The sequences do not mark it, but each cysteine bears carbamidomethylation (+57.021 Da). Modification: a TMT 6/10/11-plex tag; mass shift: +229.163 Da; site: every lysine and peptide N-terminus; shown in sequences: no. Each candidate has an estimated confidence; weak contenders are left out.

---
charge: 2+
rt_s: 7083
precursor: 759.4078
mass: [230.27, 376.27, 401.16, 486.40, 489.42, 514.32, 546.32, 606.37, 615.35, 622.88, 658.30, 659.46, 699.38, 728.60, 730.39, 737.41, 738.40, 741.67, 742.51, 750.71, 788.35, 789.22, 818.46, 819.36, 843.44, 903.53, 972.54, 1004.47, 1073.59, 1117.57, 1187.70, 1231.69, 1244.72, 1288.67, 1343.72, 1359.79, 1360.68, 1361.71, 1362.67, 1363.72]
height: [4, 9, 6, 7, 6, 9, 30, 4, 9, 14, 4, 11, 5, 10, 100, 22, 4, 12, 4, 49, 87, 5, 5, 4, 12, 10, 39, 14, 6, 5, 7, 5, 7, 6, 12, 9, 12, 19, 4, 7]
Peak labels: 546.32 -> y5; 788.35 -> y7 +LE; 903.53 -> y8 +D; 1004.47 -> y9 +T; 1117.57 -> y10 +L; 1231.69 -> y11 +N; 401.16 -> b2 +GN; 514.32 -> b3 +L; 615.35 -> b4 +T; 730.39 -> b5 +D; 843.44 -> b6 +L; 972.54 -> b7 +E; 1073.59 -> b8 +T; 1187.70 -> b9 +N; 1244.72 -> b10 +G; 1343.72 -> b11 +V; 658.30 -> y6-NH3; 486.40 -> a3; 750.71 -> prec-H2O++; 789.22 -> y7 isotope
Assignment: GNLTDLETNGVR (confident)
Modifications: only the fixed ones
Bonds covered: 11 of 11
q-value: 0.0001
From protein: 4-hydroxyphenylpyruvate dioxygenase (Hpd, P32755)
Taxon: Rattus norvegicus
Neutral mass: 1516.801 Da

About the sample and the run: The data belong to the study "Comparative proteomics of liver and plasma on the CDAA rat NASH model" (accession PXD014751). The sample derives from Rattus norvegicus. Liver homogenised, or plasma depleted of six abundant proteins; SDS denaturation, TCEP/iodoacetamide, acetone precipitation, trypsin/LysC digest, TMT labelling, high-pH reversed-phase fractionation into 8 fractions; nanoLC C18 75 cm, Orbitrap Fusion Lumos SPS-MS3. The sample: strain: Han Wistar (RjHan:WI); time: 12 weeks on diet; diet: CDAA and CSAA animals mixed in one TMT plex. The peptides come from proteins digested with trypsin. Instrument: Orbitrap Fusion Lumos, CID. Fragment tolerance: 0.5 m/z.